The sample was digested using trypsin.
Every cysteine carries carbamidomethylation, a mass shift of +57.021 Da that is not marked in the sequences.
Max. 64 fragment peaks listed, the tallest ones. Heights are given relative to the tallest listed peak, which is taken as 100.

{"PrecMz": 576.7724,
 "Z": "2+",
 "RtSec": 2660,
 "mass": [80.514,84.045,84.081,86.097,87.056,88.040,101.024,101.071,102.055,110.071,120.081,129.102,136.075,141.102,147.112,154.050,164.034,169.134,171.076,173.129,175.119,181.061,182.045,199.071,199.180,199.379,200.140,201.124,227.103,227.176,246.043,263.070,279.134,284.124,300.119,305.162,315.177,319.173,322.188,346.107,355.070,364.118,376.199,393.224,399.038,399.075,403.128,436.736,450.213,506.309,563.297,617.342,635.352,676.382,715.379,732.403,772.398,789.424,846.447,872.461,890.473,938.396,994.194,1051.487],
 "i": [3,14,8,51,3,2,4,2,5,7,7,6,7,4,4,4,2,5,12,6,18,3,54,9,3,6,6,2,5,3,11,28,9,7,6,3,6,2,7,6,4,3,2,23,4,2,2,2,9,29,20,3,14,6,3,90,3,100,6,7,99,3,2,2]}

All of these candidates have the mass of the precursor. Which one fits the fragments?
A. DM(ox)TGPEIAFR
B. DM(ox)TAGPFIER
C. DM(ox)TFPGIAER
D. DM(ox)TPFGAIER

Option A.

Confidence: 99%
Annotation: imm. E-H2O = 84.045; imm. L/I = 86.097; a1 = 88.040; imm. E = 102.055; imm. F = 120.081; y1 = 175.119; b2-CH4SO = 199.071; internal PE = 227.103; b2 = 263.070; internal GPE = 284.124; b3-CH4SO = 300.119; y2-NH3 = 305.162; y2 = 322.188; b3-H2O = 346.107; b3 = 364.118; y3-NH3 = 376.199; y3 = 393.224; b4-H2O = 403.128; y8-H2O^2 = 436.736; y4 = 506.309; y5-H2O = 617.342; y5 = 635.352; y6-NH3 = 715.379; y6 = 732.403; y7-NH3 = 772.398; y7 = 789.424; y8-H2O = 872.461; y8 = 890.473